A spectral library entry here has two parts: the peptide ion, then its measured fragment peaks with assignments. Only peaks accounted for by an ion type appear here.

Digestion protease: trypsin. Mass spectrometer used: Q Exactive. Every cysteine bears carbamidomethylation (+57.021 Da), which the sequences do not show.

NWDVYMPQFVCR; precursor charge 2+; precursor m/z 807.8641
m/z:301.130, int:1.00, assignment:b2+
m/z:1100.502, int:0.88, assignment:y8+
m/z:416.157, int:0.83, assignment:b3+
m/z:120.081, int:0.82, assignment:immonium F
m/z:273.135, int:0.77, assignment:a2+
m/z:1314.597, int:0.71, assignment:y10+
m/z:937.439, int:0.62, assignment:y7+
m/z:159.092, int:0.55, assignment:immonium W
m/z:284.103, int:0.38, assignment:b2-NH3+
m/z:136.076, int:0.38, assignment:immonium Y
m/z:1199.572, int:0.34, assignment:y9+
m/z:175.119, int:0.34, assignment:y1+
m/z:399.130, int:0.19, assignment:b3-NH3+
m/z:302.113, int:0.09, assignment:int(WD)
m/z:498.199, int:0.09, assignment:b4-NH3+
m/z:515.226, int:0.08, assignment:b4+
m/z:581.286, int:0.08, assignment:y4+
m/z:335.149, int:0.07, assignment:y2+
m/z:283.120, int:0.06, assignment:b2-H2O+
m/z:472.254, int:0.06, assignment:int(PQFV)
m/z:378.166, int:0.06, assignment:int(DVY)
m/z:789.371, int:0.06, assignment:y6-NH3+
m/z:434.218, int:0.05, assignment:y3+
m/z:373.188, int:0.05, assignment:int(PQF)
Estimated probability: 0.99

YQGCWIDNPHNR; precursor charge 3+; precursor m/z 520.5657
m/z:136.076, int:1.00, assignment:immonium Y
m/z:159.092, int:0.28, assignment:immonium W
m/z:523.274, int:0.24, assignment:y4+
m/z:752.344, int:0.19, assignment:y6+
m/z:637.317, int:0.18, assignment:y5+
m/z:218.060, int:0.12, assignment:int(GC)
m/z:865.428, int:0.11, assignment:y7+
m/z:289.162, int:0.10, assignment:y2+
m/z:292.129, int:0.10, assignment:b2+
m/z:1051.507, int:0.06, assignment:y8+
m/z:175.119, int:0.06, assignment:y1+
m/z:275.103, int:0.06, assignment:b2-NH3+
m/z:426.221, int:0.05, assignment:y3+
m/z:404.139, int:0.05, assignment:int(GCW)
m/z:133.043, int:0.04, assignment:immonium C(cam)
m/z:347.117, int:0.04, assignment:int(CW)
m/z:319.122, int:0.04, assignment:int(CW-CO)
m/z:201.123, int:0.03, assignment:int(ID-CO)
m/z:235.119, int:0.03, assignment:int(PH)
m/z:186.088, int:0.03, assignment:int(QG)
m/z:110.072, int:0.02, assignment:immonium H
m/z:506.248, int:0.02, assignment:y4-NH3+
m/z:229.118, int:0.02, assignment:int(ID)
Estimated probability: 0.99

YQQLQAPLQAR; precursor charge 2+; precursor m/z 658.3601
m/z:136.076, int:1.00, assignment:immonium Y
m/z:584.352, int:0.43, assignment:y5+
m/z:655.389, int:0.38, assignment:y6+
m/z:1024.590, int:0.37, assignment:y9+
m/z:101.071, int:0.34, assignment:immonium Q
m/z:292.129, int:0.31, assignment:b2+
m/z:783.446, int:0.29, assignment:y7+
m/z:896.531, int:0.25, assignment:y8+
m/z:420.188, int:0.18, assignment:b3+
m/z:275.102, int:0.11, assignment:b2-NH3+
m/z:242.150, int:0.10, assignment:int(QL)
m/z:175.119, int:0.10, assignment:y1+
m/z:766.420, int:0.08, assignment:y7-NH3+
m/z:370.208, int:0.04, assignment:int(QQL)
m/z:214.156, int:0.04, assignment:int(QL-CO)
m/z:403.160, int:0.04, assignment:b3-NH3+
m/z:1007.565, int:0.04, assignment:y9-NH3+
m/z:567.325, int:0.03, assignment:y5-NH3+
m/z:257.124, int:0.03, assignment:int(QQ)
Estimated probability: 0.99

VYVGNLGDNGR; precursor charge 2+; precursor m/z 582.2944
m/z:136.076, int:1.00, assignment:immonium Y
m/z:235.144, int:0.93, assignment:a2+
m/z:86.097, int:0.53, assignment:immonium L/I
m/z:802.380, int:0.50, assignment:y8+
m/z:263.139, int:0.47, assignment:b2+
m/z:901.450, int:0.41, assignment:y9+
m/z:518.232, int:0.36, assignment:y5+
m/z:346.183, int:0.28, assignment:y3+
m/z:631.316, int:0.11, assignment:y6+
m/z:745.357, int:0.08, assignment:y7+
m/z:271.140, int:0.07, assignment:int(VGN)
m/z:785.352, int:0.07, assignment:y8-NH3+
m/z:175.119, int:0.07, assignment:y1+
m/z:112.087, int:0.03, assignment:immonium R-NH3
m/z:87.056, int:0.03, assignment:immonium N
m/z:884.421, int:0.03, assignment:y9-NH3+
m/z:501.206, int:0.02, assignment:y5-NH3+
Estimated probability: 0.99

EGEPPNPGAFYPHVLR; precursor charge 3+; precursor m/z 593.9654
m/z:136.076, int:1.00, assignment:immonium Y
m/z:621.383, int:0.97, assignment:y5+
m/z:212.103, int:0.44, assignment:int(PN)
m/z:309.155, int:0.43, assignment:int(PPN)
m/z:1156.626, int:0.34, assignment:y10+
m/z:169.061, int:0.27, assignment:b2-H2O+
m/z:524.331, int:0.25, assignment:y4+
m/z:175.119, int:0.24, assignment:y1+
m/z:784.447, int:0.23, assignment:y6+
m/z:187.071, int:0.22, assignment:b2+
m/z:226.119, int:0.21, assignment:int(PGA)
m/z:1059.573, int:0.18, assignment:y9+
m/z:931.514, int:0.17, assignment:y7+
m/z:311.195, int:0.16, assignment:y5++
m/z:184.108, int:0.16, assignment:int(PN-CO)
m/z:387.271, int:0.15, assignment:y3+
m/z:227.103, int:0.15, assignment:int(EP)
m/z:534.267, int:0.14, assignment:int(PPNPGA)
m/z:155.081, int:0.13, assignment:int(PG)
m/z:235.119, int:0.12, assignment:int(PH)
m/z:1002.551, int:0.12, assignment:y8+
m/z:288.202, int:0.12, assignment:y2+
m/z:298.103, int:0.11, assignment:b3-H2O+
m/z:373.186, int:0.09, assignment:int(PGAF)
m/z:579.318, int:0.08, assignment:y10++ M+1
m/z:578.816, int:0.08, assignment:y10++
m/z:536.251, int:0.07, assignment:int(PGAFY)
Estimated probability: 0.99

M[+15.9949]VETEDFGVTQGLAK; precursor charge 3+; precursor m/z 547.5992
m/z:120.081, int:1.00, assignment:immonium F
m/z:129.102, int:0.35, assignment:y1-H2O+
m/z:617.362, int:0.18, assignment:y6+
m/z:147.113, int:0.15, assignment:y1+
m/z:218.150, int:0.11, assignment:y2+
m/z:130.086, int:0.08, assignment:y1-NH3+
m/z:247.111, int:0.07, assignment:b2+
m/z:773.451, int:0.07, assignment:y8+
m/z:388.256, int:0.07, assignment:y4+
m/z:201.123, int:0.07, assignment:y2-NH3+
m/z:219.117, int:0.05, assignment:a2+
m/z:721.271, int:0.05, assignment:b6+
m/z:157.134, int:0.05, assignment:int(LA-CO)
m/z:312.155, int:0.05, assignment:b3-CH4SO+
m/z:205.097, int:0.04, assignment:int(FG)
m/z:185.129, int:0.04, assignment:int(LA)
m/z:376.154, int:0.04, assignment:b3+
m/z:157.097, int:0.04, assignment:int(GV)
m/z:499.287, int:0.03, assignment:y5-NH3+
m/z:235.108, int:0.03, assignment:int(DF-CO)
m/z:183.113, int:0.03, assignment:b2-CH4SO+
m/z:230.114, int:0.03, assignment:int(TQ)
m/z:287.135, int:0.03, assignment:int(TQG)
m/z:263.103, int:0.03, assignment:int(DF)
m/z:171.113, int:0.02, assignment:int(GL)
m/z:400.219, int:0.02, assignment:int(TQGL)
m/z:331.234, int:0.02, assignment:y3+
Estimated probability: 0.99